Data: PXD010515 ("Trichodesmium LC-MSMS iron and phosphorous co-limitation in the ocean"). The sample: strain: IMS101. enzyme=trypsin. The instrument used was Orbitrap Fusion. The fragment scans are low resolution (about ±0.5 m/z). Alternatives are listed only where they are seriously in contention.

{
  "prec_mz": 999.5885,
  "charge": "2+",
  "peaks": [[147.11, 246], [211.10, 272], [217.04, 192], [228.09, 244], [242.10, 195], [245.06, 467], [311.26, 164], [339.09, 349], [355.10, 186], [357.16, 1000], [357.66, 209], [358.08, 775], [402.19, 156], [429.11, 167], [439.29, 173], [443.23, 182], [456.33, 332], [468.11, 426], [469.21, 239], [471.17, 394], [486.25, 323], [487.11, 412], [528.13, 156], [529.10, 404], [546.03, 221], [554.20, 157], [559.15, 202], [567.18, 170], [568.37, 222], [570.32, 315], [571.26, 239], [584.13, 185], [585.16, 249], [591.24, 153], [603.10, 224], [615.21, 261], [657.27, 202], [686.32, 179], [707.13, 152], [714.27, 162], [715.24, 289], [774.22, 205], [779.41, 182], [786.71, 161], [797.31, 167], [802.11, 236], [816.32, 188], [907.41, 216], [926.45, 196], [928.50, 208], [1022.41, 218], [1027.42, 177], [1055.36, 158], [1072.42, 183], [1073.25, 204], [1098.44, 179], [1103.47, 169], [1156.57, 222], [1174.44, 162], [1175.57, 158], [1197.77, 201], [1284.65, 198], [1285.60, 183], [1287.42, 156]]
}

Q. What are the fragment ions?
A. {"357.16": "y3", "245.06": "b2", "468.11": "b4-H2O", "339.09": "y3-H2O", "456.33": "y4", "486.25": "b4", "615.21": "b5", "147.11": "y1", "1197.77": "y11", "1284.65": "y12", "926.45": "y8", "242.10": "y2-H2O", "217.04": "a2", "1072.42": "b10", "1285.60": "y12 isotope", "686.32": "a6", "714.27": "b6"}

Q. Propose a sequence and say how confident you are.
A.
1) FPIQEVSTGIPFIIVPLK (very strong, 99%)

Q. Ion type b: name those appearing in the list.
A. b2, b4, b5, b6 and b10.

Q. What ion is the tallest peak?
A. The peak at m/z 357.16 is y3: the last 3 residues (PLK), charge 1+.

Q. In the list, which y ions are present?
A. y1, y3, y4, y8, y11 and y12.